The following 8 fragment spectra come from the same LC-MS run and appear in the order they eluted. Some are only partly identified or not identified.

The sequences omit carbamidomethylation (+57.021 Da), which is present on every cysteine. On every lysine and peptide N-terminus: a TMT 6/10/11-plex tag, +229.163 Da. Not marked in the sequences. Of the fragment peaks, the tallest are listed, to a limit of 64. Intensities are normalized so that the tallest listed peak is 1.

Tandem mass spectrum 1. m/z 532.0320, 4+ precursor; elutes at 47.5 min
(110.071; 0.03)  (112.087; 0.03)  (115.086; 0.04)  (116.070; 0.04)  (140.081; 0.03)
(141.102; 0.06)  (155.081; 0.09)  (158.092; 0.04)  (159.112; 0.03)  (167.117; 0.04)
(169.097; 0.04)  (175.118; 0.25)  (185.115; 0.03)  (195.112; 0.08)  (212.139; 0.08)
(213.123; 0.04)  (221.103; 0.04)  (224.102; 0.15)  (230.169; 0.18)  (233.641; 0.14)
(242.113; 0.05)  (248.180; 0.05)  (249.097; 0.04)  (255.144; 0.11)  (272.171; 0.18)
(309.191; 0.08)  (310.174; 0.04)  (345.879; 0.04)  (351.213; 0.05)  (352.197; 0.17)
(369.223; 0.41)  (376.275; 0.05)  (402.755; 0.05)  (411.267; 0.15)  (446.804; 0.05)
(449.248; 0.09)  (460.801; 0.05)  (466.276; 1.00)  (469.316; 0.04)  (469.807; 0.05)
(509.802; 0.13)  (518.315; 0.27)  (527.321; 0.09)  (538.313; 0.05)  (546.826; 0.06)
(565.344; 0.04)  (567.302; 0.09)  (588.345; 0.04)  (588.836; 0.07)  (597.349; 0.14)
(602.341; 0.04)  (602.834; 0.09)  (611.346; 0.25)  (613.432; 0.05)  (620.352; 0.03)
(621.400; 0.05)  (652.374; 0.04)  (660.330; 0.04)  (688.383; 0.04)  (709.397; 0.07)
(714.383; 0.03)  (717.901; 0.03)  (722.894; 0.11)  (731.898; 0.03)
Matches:
1. LRRPS[+79.9663]VN[+0.9840]GEPGSVPPPR (very likely)
Molecular formula: C86[13C]4H151N27[15N]O29P; Observed mass: 2124.099 Da; Order taken from the database: L1-N7, G8-E9
Fragment ions:
- y4, 466.276
- y3, 369.223
- b7-H3PO4 2+, 518.315
- b9-H3PO4 2+, 611.346
- y1, 175.118
- whole tag, 230.169
- y2, 272.171
- y3-NH3, 352.197
- PGS-H2O internal, 224.102
- b5-H3PO4 2+, 411.267
- y4 2+, 233.641
- y2-NH3, 255.144
- PG internal, 155.081
- y4-NH3, 449.248
- b7 2+, 567.302
- PP internal, 195.112
- y7, 709.397
- b8-H3PO4 2+, 546.826
- PGS internal, 242.113
- b6-H3PO4 2+, 460.801
- y3-H2O, 351.213
- y1-NH3, 158.092
- b11-H3PO4 2+, 688.383
- b9 2+, 660.330
- y6, 652.374
- y5, 565.344
- PP-CO internal, 167.117
- b12-H3PO4 2+, 731.898
- y3 2+, 185.115
- imm(R-NH3), 112.087

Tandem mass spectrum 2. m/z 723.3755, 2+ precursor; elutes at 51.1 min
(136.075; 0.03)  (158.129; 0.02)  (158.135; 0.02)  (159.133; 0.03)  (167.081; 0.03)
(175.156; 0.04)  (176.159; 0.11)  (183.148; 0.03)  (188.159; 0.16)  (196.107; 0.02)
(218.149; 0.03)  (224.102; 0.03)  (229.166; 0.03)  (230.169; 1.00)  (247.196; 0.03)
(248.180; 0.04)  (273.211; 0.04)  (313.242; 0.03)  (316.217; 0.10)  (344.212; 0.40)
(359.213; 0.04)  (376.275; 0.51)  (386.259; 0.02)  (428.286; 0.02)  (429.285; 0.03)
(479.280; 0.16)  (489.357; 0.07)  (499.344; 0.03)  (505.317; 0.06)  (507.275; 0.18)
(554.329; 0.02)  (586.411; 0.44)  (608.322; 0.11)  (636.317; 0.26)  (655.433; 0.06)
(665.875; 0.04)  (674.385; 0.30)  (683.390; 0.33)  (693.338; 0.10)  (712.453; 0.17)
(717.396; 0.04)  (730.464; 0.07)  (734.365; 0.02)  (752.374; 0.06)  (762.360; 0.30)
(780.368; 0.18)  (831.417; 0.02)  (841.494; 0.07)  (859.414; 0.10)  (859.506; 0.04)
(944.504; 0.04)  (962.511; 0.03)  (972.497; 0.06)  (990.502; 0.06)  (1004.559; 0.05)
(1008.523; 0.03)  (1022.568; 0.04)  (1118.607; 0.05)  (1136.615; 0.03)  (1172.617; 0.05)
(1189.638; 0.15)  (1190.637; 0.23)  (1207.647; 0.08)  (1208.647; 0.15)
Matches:
1. NYEGS[+79.9663]PIK (near certain)
Molecular formula: C56[13C]8H103N12[15N]2O21P; Observed mass: 1444.736 Da; Order taken from the database: none
Fragment ions:
- whole tag, 230.169
- y1, 376.275
- y3, 586.411
- b1, 344.212
- b5-H3PO4, 762.360
- p-H3PO4 2+, 674.385
- b3, 636.317
- b2, 507.275
- y5-H3PO4, 712.453
- a2, 479.280
- a3, 608.322
- b4, 693.338
- b6-H3PO4, 859.414
- a1, 316.217
- y2, 489.357
- y6-H3PO4, 841.494
- b7-H3PO4, 972.497
- y4-H3PO4, 655.433
- y7-H3PO4, 1004.559
- imm(Y), 136.075

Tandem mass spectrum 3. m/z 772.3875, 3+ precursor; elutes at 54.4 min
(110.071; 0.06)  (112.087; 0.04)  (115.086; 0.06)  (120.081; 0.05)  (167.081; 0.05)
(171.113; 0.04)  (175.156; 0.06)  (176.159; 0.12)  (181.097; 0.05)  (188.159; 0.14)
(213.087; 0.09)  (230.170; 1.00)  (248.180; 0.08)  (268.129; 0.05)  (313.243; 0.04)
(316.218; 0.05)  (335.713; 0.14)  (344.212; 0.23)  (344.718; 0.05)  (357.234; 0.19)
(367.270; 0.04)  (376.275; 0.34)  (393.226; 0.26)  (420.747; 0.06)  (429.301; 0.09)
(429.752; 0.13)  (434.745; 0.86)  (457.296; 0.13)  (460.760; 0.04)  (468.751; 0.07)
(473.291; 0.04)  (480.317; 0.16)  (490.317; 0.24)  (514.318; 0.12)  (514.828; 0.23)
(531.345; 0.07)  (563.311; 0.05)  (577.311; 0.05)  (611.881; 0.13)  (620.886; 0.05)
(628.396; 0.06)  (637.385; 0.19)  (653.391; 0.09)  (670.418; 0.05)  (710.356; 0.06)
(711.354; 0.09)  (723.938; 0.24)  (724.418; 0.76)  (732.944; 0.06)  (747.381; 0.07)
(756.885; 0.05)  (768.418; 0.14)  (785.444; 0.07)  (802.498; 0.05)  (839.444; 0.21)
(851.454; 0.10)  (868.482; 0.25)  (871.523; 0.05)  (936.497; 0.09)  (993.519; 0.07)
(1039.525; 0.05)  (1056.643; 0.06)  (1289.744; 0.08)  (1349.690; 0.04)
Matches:
1. NIGRDT[+79.9663]PTSAGPNSFNK via the M+1 peak (very likely)
Molecular formula: C90[13C]8H159N26[15N]2O34P; Observed mass: 2314.141 Da (M+1 peak); Order taken from the database: T6-N13
Fragment ions:
- whole tag, 230.170
- b6-H3PO4 2+, 434.745
- y4, 724.418
- y1, 376.275
- b5 2+, 393.226
- b6-H3PO4, 868.482
- y2, 490.317
- b1, 344.212
- y3, 637.385
- b5-NH3, 768.418
- b4 2+, 335.713
- b2, 457.296
- b3, 514.318
- b4-NH3, 653.391
- a2, 429.301
- b5, 785.444
- a1, 316.218
- imm(F), 120.081
- b4, 670.418
- b9-H3PO4 2+, 577.311
- imm(R-NH3), 112.087
- y2-NH3, 473.291
- IG internal, 171.113

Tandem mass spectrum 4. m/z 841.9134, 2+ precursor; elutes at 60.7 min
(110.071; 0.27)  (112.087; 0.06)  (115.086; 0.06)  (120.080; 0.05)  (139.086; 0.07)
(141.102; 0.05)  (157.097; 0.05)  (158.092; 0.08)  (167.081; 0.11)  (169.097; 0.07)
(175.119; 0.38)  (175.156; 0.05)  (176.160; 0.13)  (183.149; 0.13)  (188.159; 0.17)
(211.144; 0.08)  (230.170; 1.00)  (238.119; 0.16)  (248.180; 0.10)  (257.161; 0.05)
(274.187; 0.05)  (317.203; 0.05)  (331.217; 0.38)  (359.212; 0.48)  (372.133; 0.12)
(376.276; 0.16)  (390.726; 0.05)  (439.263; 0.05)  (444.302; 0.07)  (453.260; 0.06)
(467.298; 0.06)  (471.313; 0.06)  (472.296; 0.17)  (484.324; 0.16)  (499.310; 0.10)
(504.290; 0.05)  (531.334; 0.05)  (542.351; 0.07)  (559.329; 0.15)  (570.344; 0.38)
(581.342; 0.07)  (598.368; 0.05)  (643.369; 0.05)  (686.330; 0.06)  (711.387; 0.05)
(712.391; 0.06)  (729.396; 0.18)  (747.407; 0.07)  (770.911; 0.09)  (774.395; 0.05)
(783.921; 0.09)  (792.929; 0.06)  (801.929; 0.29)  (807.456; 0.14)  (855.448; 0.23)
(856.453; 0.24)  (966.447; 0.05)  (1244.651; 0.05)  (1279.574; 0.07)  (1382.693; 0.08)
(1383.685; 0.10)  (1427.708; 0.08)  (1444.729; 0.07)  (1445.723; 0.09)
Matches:
1. ELSTS[+79.9663]PCNPIVR via the M+1 peak (likely)
2. ELST[+79.9663]SPCNPIVR via the M+1 peak (long shot)
The doubt is over which residue is modified.
Observed mass: 1681.812 Da (M+1 peak)
Fragment ions, taking the likeliest candidate:
- whole tag, 230.170
- b1, 359.212
- y1, 175.119
- a1, 331.217
- y7 isotope, 856.453
- y7, 855.448
- b5-H3PO4, 729.396
- b2, 472.296
- y4, 484.324
- b3, 559.329
- PCN internal, 372.133
- y1-NH3, 158.092
- y5-NH3, 581.342
- a2, 444.302
- imm(R-NH3), 112.087
- y4-NH3, 467.298
- a3, 531.334
- y5, 598.368
- y2-NH3, 257.161
- y2, 274.187

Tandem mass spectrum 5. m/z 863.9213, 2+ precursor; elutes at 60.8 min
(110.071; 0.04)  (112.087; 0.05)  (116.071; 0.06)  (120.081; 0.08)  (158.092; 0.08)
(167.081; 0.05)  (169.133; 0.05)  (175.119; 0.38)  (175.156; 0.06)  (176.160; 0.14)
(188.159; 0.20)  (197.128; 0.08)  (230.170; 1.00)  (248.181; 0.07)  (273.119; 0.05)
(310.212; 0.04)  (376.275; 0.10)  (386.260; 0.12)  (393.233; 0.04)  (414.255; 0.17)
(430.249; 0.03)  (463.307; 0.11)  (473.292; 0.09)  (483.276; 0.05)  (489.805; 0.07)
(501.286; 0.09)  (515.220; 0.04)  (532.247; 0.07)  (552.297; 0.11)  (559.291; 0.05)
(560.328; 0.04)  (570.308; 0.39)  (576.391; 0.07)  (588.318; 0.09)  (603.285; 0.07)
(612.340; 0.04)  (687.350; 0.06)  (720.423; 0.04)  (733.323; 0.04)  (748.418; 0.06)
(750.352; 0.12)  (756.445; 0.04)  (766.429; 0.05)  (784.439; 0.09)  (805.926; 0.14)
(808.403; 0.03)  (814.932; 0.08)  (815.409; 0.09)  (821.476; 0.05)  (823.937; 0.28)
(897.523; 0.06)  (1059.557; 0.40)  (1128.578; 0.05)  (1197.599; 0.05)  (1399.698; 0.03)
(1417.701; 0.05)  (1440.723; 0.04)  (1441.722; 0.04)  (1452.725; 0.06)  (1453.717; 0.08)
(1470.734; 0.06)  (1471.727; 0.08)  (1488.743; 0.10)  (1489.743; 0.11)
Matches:
1. PSSS[+79.9663]PVIFAGGQDR (near certain)
Molecular formula: C69[13C]4H117N19[15N]O26P; Observed mass: 1725.828 Da; Order taken from the database: P1-S2, P5-I7, G10-D13
Fragment ions:
- whole tag, 230.170
- y10, 1059.557
- b4-H3PO4, 570.308
- y1, 175.119
- b2, 414.255
- y7, 750.352
- a2, 386.260
- b3, 501.286
- a3, 473.292
- p-H3PO4 2+, 814.932
- imm(F), 120.081
- y1-NH3, 158.092
- y5, 532.247
- y6, 603.285
- y11-H3PO4, 1128.578
- b6-H3PO4, 766.429
- b3-H2O, 483.276
- y2-NH3, 273.119
- imm(R-NH3), 112.087
- y5-NH3, 515.220
- PVI internal, 310.212
- y7-NH3, 733.323

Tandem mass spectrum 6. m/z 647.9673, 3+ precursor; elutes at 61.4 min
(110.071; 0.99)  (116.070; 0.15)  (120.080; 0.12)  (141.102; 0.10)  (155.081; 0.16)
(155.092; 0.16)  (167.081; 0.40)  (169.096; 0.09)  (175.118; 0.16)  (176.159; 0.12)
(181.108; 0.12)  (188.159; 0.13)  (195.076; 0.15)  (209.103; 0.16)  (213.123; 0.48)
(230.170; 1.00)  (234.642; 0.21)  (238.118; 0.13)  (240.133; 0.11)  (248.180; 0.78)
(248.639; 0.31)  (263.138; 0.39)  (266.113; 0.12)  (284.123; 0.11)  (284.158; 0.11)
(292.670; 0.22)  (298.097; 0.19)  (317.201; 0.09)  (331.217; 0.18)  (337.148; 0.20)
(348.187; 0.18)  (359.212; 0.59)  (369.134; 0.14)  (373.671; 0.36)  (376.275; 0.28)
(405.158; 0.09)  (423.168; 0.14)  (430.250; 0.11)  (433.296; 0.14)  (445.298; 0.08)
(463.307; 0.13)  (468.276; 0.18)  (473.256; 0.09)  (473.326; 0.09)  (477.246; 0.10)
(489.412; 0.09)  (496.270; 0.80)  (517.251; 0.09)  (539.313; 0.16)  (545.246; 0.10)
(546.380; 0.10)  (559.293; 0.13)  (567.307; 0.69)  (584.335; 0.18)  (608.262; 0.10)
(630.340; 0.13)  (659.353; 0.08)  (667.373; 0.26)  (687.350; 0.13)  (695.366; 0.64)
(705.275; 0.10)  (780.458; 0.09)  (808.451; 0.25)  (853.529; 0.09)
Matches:
1. EHAQLPS[+79.9663]PAAAHCPF (near certain)
Molecular formula: C80[13C]4H126N22[15N]O26PS; Observed mass: 1940.880 Da; Order taken from the database: P6-H12, P14-F15
Fragment ions:
- whole tag, 230.170
- imm(H), 110.071
- b2, 496.270
- b3, 567.307
- b4, 695.366
- b1, 359.212
- y2, 263.138
- b2 2+, 248.639
- a4, 667.373
- b5, 808.451
- a2, 468.276
- b4 2+, 348.187
- a1, 331.217
- a3, 539.313
- AHC internal, 369.134
- y3, 423.168
- imm(F), 120.080
- PAA internal, 240.133
- b3 2+, 284.158
- PAAAHC internal, 608.262
- a5, 780.458
- y3-H2O, 405.158

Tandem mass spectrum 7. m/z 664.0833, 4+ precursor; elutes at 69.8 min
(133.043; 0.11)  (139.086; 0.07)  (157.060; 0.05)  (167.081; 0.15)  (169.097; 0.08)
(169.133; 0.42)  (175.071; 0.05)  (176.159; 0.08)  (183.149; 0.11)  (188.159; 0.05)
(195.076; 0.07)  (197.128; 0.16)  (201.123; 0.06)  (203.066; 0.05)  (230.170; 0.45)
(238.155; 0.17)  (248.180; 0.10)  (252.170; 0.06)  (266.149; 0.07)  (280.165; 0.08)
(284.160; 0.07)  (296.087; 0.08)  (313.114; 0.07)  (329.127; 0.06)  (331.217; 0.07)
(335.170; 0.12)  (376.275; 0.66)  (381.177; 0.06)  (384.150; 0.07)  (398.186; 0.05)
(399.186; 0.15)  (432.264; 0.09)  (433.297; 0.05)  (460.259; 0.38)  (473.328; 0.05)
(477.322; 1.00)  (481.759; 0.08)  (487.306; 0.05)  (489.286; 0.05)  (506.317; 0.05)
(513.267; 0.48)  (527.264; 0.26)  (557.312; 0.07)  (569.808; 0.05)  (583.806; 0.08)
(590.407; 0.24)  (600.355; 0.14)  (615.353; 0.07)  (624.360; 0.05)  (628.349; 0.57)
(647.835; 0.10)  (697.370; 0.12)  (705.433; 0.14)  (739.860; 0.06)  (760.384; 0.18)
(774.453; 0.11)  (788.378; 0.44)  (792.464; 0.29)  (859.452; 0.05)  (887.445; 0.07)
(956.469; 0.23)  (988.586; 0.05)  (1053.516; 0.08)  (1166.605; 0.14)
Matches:
1. TEPACVS[+79.9663]PIQNSAPVSDLTK via the M+1 peak (near certain)
Molecular formula: C105[13C]8H189N26[15N]2O40PS; Observed mass: 2652.304 Da (M+1 peak); Order taken from the database: S7-A13, P14-V15
Fragment ions:
- y2, 477.322
- y1, 376.275
- b4, 628.349
- whole tag, 230.170
- b5, 788.378
- PV-CO internal, 169.133
- b2, 460.259
- y5, 792.464
- y3, 590.407
- b7-H3PO4, 956.469
- a5, 760.384
- PV internal, 197.128
- PVSD internal, 399.186
- b9-H3PO4, 1166.605
- a4, 600.355
- y4, 705.433
- y5-H2O, 774.453
- imm(C(cam)), 133.043
- a2, 432.264
- b8-H3PO4, 1053.516
- PA internal, 169.097
- b1, 331.217
- PVS-H2O internal, 266.149
- PVS internal, 284.160
- b6, 887.445
- b3, 557.312
- PAC internal, 329.127
- SD-CO internal, 175.071
- y7, 988.586
- SD internal, 203.066
- a6, 859.452

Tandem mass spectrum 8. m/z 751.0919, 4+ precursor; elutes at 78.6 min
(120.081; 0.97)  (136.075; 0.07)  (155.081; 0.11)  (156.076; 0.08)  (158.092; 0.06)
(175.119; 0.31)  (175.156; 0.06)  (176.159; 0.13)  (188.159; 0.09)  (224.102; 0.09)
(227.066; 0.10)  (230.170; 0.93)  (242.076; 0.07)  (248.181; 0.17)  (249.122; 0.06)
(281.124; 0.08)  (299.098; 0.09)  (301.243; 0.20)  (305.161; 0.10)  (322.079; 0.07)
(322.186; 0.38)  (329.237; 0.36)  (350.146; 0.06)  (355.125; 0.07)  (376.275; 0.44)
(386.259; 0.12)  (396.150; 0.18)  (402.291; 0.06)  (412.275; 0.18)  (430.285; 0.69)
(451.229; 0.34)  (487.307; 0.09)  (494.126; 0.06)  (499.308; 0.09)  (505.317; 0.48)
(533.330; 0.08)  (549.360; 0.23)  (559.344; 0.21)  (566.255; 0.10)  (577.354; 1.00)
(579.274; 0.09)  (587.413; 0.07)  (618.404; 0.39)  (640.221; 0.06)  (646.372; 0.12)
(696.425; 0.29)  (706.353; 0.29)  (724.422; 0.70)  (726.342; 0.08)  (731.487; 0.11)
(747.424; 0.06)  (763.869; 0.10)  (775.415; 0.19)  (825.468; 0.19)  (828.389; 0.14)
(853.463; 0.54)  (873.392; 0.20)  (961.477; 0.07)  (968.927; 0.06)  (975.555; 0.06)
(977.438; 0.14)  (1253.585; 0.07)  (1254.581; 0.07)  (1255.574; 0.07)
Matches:
1. VTFFEPGS[+79.9663]GDEN[+0.9840]GTSNKEDEFR (very likely)
Molecular formula: C121[13C]8H192N29[15N]2O49P; Observed mass: 3000.338 Da; Order taken from the database: P6-D10, G13-E18
Fragment ions:
- b3, 577.354
- imm(F), 120.081
- whole tag, 230.170
- b4, 724.422
- b2, 430.285
- b5, 853.463
- y2, 322.186
- b1, 329.237
- y3, 451.229
- y1, 175.119
- a4, 696.425
- y10 2+, 706.353
- a3, 549.360
- b3-H2O, 559.344
- a1, 301.243
- a5, 825.468
- b2-H2O, 412.275
- y16-H3PO4 2+, 977.438
- y12 2+, 828.389
- PG internal, 155.081
- y11 2+, 763.869
- y4, 566.255
- y2-NH3, 305.161
- KE internal, 487.307
- PGS[+79.9663] internal, 322.079
- y1-NH3, 158.092
- PGS[+79.9663]GD internal, 494.126
- TF internal, 249.122
- a2, 402.291

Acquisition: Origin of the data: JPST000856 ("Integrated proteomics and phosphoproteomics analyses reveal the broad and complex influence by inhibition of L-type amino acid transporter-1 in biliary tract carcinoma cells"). Organism(s): Homo sapiens. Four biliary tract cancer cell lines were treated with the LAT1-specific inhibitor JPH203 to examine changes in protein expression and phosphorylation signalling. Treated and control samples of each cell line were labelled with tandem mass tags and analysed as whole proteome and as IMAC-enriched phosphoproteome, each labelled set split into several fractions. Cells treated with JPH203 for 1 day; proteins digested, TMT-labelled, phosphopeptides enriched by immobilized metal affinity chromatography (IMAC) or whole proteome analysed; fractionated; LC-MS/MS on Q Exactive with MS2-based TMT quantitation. Recorded for this sample: strain: KKU-100; material: biliary tract cancer cells; extract: IMAC phosphopeptide enrichment. Proteolysis was carried out with trypsin. Acquired on Q Exactive.